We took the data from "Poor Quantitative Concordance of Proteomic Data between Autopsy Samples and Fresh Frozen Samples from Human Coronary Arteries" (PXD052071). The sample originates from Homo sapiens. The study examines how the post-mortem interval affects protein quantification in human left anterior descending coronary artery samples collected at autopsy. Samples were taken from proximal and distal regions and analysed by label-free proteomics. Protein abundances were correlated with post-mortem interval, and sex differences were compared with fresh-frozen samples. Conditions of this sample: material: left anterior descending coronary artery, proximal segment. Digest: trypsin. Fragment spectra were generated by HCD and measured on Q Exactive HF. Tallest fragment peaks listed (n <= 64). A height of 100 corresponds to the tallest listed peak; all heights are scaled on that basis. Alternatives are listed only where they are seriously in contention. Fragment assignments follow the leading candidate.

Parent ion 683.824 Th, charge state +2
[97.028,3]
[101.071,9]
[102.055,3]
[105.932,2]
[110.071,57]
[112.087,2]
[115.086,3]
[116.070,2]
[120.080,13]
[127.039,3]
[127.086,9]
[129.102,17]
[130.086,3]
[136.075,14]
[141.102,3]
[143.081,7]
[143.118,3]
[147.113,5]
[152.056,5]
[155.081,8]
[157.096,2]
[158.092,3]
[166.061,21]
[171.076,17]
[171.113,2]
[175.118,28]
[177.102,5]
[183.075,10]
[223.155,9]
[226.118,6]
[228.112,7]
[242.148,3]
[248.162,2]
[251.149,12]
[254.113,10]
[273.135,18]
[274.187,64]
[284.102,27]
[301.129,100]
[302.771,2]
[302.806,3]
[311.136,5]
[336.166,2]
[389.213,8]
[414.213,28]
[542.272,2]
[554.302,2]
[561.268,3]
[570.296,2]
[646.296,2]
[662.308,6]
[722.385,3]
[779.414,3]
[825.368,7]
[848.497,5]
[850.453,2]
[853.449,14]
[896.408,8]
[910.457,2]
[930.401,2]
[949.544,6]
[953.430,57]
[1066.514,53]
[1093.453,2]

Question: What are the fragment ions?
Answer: 175.118 -> y1 +R, 274.187 -> y2 +V, 389.213 -> y3 +D, 662.308 -> y6 +TGD, 825.368 -> y7 +Y, 896.408 -> y8 +A, 953.430 -> y9 +G, 1066.514 -> y10 +L, 301.129 -> b2 +YH, 414.213 -> b3 +L, 542.272 -> b5 +GA, 1093.453 -> b10, 158.092 -> y1-17, 273.135 -> a2, 143.118 -> int LG-28, 171.113 -> int LG, 223.155 -> int HL-28, 242.148 -> int LGA, 251.149 -> int HL, 110.071 -> immonium H, 112.087 -> immonium R-17, 136.075 -> immonium Y

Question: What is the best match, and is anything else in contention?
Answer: YHLGAYTGDDVR
Reliability: 99%

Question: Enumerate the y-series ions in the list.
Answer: y1, y2, y3, y6, y7, y8, y9 and y10.